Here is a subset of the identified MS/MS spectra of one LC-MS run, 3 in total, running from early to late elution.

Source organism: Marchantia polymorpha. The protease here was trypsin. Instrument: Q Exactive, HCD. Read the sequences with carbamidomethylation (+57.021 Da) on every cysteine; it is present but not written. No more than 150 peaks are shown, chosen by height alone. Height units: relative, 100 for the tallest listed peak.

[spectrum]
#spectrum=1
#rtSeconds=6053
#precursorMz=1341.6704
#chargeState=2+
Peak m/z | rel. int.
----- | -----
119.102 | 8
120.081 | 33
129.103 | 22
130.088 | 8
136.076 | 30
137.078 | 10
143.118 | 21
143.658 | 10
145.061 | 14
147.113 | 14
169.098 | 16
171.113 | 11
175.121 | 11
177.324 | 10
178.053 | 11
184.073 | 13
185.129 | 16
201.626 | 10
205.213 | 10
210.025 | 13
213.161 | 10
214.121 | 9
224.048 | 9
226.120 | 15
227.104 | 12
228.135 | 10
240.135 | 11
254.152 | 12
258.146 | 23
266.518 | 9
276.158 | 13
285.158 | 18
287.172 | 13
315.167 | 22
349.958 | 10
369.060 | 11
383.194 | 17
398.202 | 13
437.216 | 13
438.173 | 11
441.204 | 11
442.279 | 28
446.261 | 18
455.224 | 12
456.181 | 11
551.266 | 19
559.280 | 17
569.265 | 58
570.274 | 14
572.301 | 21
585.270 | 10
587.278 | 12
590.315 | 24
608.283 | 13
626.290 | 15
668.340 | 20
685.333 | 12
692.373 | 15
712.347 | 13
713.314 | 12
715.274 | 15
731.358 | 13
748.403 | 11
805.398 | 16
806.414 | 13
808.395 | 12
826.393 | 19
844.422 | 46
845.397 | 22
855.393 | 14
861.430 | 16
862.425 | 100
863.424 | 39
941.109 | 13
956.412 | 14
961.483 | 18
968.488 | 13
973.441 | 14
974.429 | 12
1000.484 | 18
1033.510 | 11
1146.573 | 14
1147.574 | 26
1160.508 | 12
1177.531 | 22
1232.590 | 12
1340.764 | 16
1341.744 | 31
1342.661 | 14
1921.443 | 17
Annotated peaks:
120.081 imm. F
185.129 b2
228.135 int. AVG
258.146 y3-H2O
276.158 y3
285.158 int. NAV
315.167 int. GSGL
446.261 y5
572.301 y7-H2O
590.315 y7
715.274 b7-NH3
805.398 y10
844.422 y11-H2O
862.425 y11
863.424 y11 13C
956.412 b9-NH3
961.483 y12
973.441 b9
1146.573 y14
1160.508 b11-NH3
1177.531 b11
Leading candidate: LADNCTGLQGFLVFNAVGGGTGSGLGSL (0.90)
PTMs: only the fixed ones; Elemental formula: C116H184N32O39S; Precursor error: +5.3 ppm; Explained intensity: 33%; Order taken from the database: L1-A2, D3-Q9, G10-F11, L12-F14, N15-A16, G19-T21, G22-S23, G24-L25, G26-L28

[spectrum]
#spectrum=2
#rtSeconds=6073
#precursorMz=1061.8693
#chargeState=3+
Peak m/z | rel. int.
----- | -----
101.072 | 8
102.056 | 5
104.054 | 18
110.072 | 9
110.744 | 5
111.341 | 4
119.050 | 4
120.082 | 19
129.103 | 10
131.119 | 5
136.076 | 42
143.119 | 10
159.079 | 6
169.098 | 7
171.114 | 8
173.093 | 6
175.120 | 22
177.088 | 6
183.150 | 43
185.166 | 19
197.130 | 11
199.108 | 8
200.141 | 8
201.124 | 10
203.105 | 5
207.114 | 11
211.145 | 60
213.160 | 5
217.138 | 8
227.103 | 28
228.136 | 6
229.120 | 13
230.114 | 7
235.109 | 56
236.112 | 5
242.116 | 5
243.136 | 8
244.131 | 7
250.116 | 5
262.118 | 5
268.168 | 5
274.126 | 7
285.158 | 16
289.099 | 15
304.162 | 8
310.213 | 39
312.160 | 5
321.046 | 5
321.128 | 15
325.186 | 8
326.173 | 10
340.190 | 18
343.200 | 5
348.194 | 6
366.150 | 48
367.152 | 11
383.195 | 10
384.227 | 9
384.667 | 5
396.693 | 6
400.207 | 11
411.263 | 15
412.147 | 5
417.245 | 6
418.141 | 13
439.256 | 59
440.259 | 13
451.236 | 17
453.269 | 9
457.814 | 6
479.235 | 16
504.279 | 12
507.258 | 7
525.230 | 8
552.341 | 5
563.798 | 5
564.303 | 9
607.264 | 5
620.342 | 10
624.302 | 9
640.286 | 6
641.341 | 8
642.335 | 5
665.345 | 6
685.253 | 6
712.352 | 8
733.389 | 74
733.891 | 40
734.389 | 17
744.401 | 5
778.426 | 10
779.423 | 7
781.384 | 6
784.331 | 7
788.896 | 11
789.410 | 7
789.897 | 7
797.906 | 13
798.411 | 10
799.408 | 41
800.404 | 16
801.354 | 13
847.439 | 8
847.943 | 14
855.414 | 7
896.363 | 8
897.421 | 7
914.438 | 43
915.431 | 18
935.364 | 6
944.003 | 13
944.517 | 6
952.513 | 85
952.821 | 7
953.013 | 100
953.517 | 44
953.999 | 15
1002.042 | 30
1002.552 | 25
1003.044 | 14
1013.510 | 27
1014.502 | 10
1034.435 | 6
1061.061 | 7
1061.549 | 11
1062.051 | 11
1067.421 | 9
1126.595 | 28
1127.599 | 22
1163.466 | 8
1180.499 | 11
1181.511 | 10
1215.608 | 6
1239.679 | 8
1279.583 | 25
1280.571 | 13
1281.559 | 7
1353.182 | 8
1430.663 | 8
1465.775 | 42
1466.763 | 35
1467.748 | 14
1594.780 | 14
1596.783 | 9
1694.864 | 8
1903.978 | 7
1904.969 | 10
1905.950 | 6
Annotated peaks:
101.072 imm. Q
102.056 imm. E
104.054 imm. M
110.072 imm. H
136.076 imm. Y
143.119 int. GL-CO
171.114 int. GL
175.120 y1
183.150 int. PI-CO
185.166 int. LV-CO
197.130 int. VP
199.108 int. EP-CO
201.124 int. SI
207.114 a2
211.145 int. PI
213.160 int. LV
227.103 int. EP
229.120 int. VE
235.109 b2
236.112 b2 13C
243.136 int. EI
244.131 y4-NH3²⁺
285.158 int. NGL
289.099 int. CQ
304.162 y2
310.213 int. LVP
326.173 int. VEP
340.190 int. PEI
366.150 b3
367.152 b3 13C
384.227 int. NGLV
400.207 y7²⁺
417.245 y3
418.141 int. CQE
439.256 int. PIVE
440.259 int. PIVE 13C
451.236 a4
453.269 int. PEIL
479.235 b4
504.279 y4
507.258 y9²⁺
552.341 int. PEILV
563.798 y10²⁺
564.303 y10²⁺ 13C
620.342 y11²⁺
624.302 y5-NH3
641.341 y5
733.389 y13²⁺
733.891 y13²⁺ 13C
734.389 y13²⁺ 13C2
781.384 y7-H2O
788.896 y14-H2O²⁺
789.410 y14-NH3²⁺
797.906 y14²⁺
798.411 y14²⁺ 13C
799.408 y7
800.404 y7 13C
847.439 y15²⁺
847.943 y15²⁺ 13C
896.363 b7
897.421 y8-NH3
914.438 y8
944.003 y17-NH3²⁺
952.513 y17²⁺
953.013 y17²⁺ 13C
953.517 y17²⁺ 13C2
1002.042 y18²⁺
1002.552 y18²⁺ 13C
1013.510 y9
1067.421 b9
1126.595 y10
1127.599 y10 13C
1163.466 b10-NH3
1180.499 b10
1181.511 b10 13C
1239.679 y11
1279.583 b11
1465.775 y13
1594.780 y14
1903.978 y17
1904.969 y17 13C
Leading candidate: YAMICQENGLVPIVEPEILVDGTHSIER with an M+1 precursor (0.99)
PTMs: only the fixed ones; Elemental formula: C139H224N36O45S2; Explained intensity: 75%; Protein match: Fructose-bisphosphate aldolase (AXG93_4324s1250, A0A176VZW8); Order taken from the database: Y1-A2, C5-E7, N8-G9, P12-I13, P16-E17, G22-T23

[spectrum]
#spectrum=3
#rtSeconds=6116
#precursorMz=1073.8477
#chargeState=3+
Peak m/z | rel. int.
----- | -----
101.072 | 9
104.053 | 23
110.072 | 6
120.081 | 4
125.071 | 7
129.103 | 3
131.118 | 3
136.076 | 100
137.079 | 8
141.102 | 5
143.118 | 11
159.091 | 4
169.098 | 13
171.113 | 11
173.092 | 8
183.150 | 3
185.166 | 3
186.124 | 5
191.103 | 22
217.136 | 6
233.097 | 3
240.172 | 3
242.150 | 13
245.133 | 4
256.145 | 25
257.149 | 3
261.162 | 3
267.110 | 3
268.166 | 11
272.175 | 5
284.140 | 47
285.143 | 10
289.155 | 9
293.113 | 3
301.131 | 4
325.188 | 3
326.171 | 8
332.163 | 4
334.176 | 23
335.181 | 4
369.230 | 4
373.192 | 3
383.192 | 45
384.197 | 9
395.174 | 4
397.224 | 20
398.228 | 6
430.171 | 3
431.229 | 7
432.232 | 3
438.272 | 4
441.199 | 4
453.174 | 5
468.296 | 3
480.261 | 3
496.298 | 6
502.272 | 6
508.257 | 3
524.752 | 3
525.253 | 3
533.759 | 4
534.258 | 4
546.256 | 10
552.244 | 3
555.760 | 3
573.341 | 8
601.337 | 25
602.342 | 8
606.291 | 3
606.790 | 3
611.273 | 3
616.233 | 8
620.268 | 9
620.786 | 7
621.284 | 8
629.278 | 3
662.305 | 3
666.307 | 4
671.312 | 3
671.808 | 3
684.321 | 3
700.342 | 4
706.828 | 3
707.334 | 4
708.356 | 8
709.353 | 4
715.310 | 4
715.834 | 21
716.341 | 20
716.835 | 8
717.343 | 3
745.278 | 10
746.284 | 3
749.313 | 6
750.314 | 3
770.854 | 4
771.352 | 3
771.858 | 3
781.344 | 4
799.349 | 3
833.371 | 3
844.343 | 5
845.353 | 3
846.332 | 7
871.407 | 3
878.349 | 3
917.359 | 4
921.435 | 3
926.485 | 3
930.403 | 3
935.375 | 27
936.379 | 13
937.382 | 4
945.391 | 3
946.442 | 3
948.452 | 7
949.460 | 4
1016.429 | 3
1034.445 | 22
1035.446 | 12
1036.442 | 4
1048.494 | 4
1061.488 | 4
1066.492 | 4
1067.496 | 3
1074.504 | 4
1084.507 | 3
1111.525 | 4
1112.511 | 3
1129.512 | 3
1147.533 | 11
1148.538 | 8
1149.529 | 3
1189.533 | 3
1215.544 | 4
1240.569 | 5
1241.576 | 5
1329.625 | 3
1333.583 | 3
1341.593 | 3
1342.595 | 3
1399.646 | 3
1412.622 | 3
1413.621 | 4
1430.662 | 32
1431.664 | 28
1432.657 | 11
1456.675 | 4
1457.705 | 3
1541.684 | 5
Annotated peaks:
101.072 imm. Q
104.053 imm. M
110.072 imm. H
136.076 imm. Y
137.079 imm. Y 13C
141.102 int. PA-CO
143.118 a2
159.091 imm. W
169.098 int. PA
171.113 b2
173.092 y2-H2O
191.103 y2
217.136 int. ML-CO
233.097 int. TM
242.150 int. LQ
245.133 int. ML
256.145 int. PW-CO
257.149 int. PW-CO 13C
267.110 int. EH
268.166 int. PAV
284.140 int. PW
285.143 int. PW 13C
293.113 int. YE
301.131 int. HY
326.171 int. DPL
332.163 int. YPA
334.176 b3
335.181 b3 13C
373.192 int. MLQ
383.192 int. PAVD
384.197 int. PAVD 13C
397.224 int. PWI
398.228 int. PWI 13C
430.171 int. EHY
431.229 b4
432.232 b4 13C
441.199 int. DPLD
453.174 int. GEEH
502.272 b5
573.341 a6
601.337 b6
602.342 b6 13C
620.268 y5
706.828 y12-H2O²⁺
707.334 y12-H2O²⁺ 13C
715.834 y12²⁺
716.341 y12²⁺ 13C
749.313 y6
750.314 y6 13C
770.854 y13-H2O²⁺
771.352 y13-H2O²⁺ 13C
771.858 y13-H2O²⁺ 13C2
878.349 y7
917.359 y8-H2O
935.375 y8
936.379 y8 13C
937.382 y8 13C2
1016.429 y9-H2O
1034.445 y9
1035.446 y9 13C
1036.442 y9 13C2
1129.512 y10-H2O
1147.533 y10
1148.538 y10 13C
1430.662 y12
1431.664 y12 13C
1432.657 y12 13C2
1541.684 y13-NH3
Leading candidate: GIYPAVDPLDSTSTMLQPWIVGEEHYETA (0.99)
PTMs: none; Elemental formula: C145H215N33O48S; Precursor error: +2.9 ppm; Explained intensity: 71%; Protein match: ATP synthase subunit beta, chloroplastic (atpB, P06284); Order taken from the database: G1-I2, D7-Q17, P18-W19, H25-E27, T28-A29